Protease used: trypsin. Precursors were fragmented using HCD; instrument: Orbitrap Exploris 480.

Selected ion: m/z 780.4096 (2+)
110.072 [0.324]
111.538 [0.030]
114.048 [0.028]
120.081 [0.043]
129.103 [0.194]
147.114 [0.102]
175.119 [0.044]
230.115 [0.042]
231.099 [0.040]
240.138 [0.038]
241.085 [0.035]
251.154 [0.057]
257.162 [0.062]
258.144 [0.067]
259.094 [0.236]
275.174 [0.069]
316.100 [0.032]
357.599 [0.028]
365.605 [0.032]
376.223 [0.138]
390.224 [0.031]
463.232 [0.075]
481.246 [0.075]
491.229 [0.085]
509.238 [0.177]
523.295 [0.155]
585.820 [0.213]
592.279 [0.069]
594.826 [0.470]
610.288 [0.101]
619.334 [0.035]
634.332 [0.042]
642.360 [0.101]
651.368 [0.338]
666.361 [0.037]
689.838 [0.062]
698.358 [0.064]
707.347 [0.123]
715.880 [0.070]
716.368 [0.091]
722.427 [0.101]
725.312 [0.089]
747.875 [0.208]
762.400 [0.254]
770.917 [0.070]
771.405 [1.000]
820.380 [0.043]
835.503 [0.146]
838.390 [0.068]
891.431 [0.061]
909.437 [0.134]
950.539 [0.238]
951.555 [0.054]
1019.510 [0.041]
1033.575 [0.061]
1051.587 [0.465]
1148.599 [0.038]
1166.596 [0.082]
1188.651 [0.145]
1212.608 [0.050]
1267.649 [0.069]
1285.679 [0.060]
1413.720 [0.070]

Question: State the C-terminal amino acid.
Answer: Lysine, symbol K.

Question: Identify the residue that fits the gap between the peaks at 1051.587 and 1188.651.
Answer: For a gap of 137.064, the match is histidine (H), with residue mass 137.059.

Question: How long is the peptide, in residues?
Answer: The peptide has 13 residues.

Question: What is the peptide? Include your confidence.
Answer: EEIHTDLAKFTQK - 99%

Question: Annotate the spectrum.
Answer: immonium H at 110.07, immonium F at 120.08, y1-18 at 129.10, y1 at 147.11, int(TQ) at 230.12, a2 at 231.10, b2-18 at 241.09, int(IH) at 251.15, y2-18 at 257.16, y2-17 at 258.14, b2 at 259.09, y2 at 275.17, y3 at 376.22, a4 at 481.25, b4-18 at 491.23, b4 at 509.24, y4 at 523.30, y10-18(2+) at 585.82, b5-18 at 592.28, y10(2+) at 594.83, b5 at 610.29, b11-18(2+) at 634.33, y11-18(2+) at 642.36, y11(2+) at 651.37, b12-18(2+) at 698.36, b12(2+) at 707.35, y12(2+) at 715.88, y6 at 722.43, b6 at 725.31, p-18(2+) at 771.41, b7-18 at 820.38, y7 at 835.50, b7 at 838.39, b8-18 at 891.43, b8 at 909.44, y8 at 950.54, b9-18 at 1019.51, y9-18 at 1033.58, y9 at 1051.59, b10-18 at 1166.60, y10 at 1188.65, b11-18 at 1267.65, b12 at 1413.72

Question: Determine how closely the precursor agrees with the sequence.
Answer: Error +3.5 ppm vs. calculated m/z 780.4068.

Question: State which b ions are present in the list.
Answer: b2, b4, b5, b6, b7, b8 and b12.

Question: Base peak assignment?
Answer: At m/z 771.405 the ion is p-18(2+), which denotes the whole peptide after loss of water.